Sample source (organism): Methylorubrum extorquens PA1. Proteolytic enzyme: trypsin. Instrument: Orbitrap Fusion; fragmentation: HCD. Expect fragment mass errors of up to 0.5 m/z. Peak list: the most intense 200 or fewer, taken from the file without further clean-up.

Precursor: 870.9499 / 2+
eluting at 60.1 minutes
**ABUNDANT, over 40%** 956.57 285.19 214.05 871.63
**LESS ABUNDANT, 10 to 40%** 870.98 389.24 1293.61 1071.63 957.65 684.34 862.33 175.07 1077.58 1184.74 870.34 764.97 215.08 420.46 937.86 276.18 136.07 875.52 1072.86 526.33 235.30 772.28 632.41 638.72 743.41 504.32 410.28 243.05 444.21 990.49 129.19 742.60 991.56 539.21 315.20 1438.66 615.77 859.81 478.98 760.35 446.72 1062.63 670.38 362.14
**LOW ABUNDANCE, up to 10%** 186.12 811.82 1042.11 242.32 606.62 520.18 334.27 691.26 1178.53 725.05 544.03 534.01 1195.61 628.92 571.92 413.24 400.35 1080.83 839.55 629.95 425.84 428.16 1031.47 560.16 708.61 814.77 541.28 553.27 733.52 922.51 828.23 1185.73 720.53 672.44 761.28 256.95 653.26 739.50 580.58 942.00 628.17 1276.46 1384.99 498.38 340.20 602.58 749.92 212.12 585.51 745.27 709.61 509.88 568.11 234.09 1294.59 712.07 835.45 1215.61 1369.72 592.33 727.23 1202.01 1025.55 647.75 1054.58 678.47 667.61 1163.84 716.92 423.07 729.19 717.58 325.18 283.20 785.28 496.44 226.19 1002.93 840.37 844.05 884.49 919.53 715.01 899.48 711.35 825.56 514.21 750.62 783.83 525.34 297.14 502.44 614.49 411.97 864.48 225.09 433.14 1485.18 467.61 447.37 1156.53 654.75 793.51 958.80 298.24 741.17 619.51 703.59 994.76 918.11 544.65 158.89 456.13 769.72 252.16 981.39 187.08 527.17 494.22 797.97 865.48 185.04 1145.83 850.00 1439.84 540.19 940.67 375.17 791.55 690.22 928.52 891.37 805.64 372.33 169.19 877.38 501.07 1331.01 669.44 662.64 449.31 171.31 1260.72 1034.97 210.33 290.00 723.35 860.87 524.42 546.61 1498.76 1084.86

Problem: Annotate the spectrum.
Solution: 175.07 [y1], 225.09 [b2-18], 243.05 [b2], 413.24 [y3], 478.98 [y8^2+], 526.33 [y4], 527.17 [y4 isotope], 539.21 [b5-18], 653.26 [b6-17], 670.38 [b6], 864.48 [b8-18], 956.57 [y8], 957.65 [y8 isotope], 1054.58 [y9-17], 1071.63 [y9], 1184.74 [y10], 1185.73 [y10 isotope], 1215.61 [b11], 1369.72 [y12], 1498.76 [y13]

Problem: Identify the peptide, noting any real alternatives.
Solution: IEEGQIDPSFVITHR
Confidence: 99%
Alternative assignments: none close

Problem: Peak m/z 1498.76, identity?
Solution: Ion y13 is the peak at m/z 1498.76: the last 13 residues (EGQIDPSFVITHR), charge 1+.

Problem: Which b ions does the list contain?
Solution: b2, b6 and b11.

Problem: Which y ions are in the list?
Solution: y1, y3, y4, y8, y9, y10, y12 and y13.

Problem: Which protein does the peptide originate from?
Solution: Glutathione-dependent formaldehyde dehydrogenase (BK022_12755, A0A1S1P5N7), residues 349 to 363; number of other genes with the same peptide: 2.